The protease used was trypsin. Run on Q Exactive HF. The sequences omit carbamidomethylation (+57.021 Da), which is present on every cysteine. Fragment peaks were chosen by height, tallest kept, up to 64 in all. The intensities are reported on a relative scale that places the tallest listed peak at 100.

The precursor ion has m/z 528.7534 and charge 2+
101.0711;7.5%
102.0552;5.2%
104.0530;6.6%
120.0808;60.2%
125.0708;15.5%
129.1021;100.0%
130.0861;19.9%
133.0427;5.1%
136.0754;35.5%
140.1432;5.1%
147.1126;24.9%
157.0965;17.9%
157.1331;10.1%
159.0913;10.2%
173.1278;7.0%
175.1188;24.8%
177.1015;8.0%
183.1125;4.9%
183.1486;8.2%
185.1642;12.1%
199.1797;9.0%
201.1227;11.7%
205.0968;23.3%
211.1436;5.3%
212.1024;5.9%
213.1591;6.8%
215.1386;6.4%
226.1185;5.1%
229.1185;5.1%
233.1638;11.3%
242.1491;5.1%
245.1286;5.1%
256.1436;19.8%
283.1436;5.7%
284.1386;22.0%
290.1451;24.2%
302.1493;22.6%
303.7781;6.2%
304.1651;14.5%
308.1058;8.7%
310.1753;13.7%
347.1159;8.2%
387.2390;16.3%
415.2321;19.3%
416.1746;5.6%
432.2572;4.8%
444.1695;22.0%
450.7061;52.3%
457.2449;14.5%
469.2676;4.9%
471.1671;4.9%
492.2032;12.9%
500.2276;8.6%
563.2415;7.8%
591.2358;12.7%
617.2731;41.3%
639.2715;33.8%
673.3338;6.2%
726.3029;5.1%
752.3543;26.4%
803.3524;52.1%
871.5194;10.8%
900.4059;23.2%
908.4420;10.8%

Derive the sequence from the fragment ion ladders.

The precursor has m/z 528.7534 and charge 2+, which gives a neutral mass of 1055.492 Da.

The y ions, taken from the C-terminus, build up from water plus a proton (19.018):
y1 147.1126: +128.0948 = K
y2 310.1753: +163.0627 = Y
y3 457.2449: +147.0696 = F
y4 617.2731: +160.0282 = C(+57.02)
y5 803.3524: +186.0793 = W
y6 900.4059: +97.0535 = P
Subtract the last y ion from the whole peptide (MH+): 156.09 = a gap consistent with R, or G + V

Partial sequence: <gap 156.09>PWCFYK.

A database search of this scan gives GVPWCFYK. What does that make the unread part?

156.09 = GV (calculated 156.090)
The whole peptide comes to 1055.490 Da, against 1055.492 measured.

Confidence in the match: confident
Annotated peaks:
120.0808,immonium F
129.1021,a2
130.0861,y1-17
133.0427,immonium C(cam)
136.0754,immonium Y
147.1126,y1
157.0965,b2
159.0913,immonium W
256.1436,int(PW-28)
284.1386,int(PW)
308.1058,int(CF)
310.1753,y2
347.1159,int(WC)
444.1695,int(PWC)
450.7061,y6^2
457.2449,y3
471.1671,int(CFY)
591.2358,int(PWCF)
617.2731,y4
803.3524,y5
900.4059,y6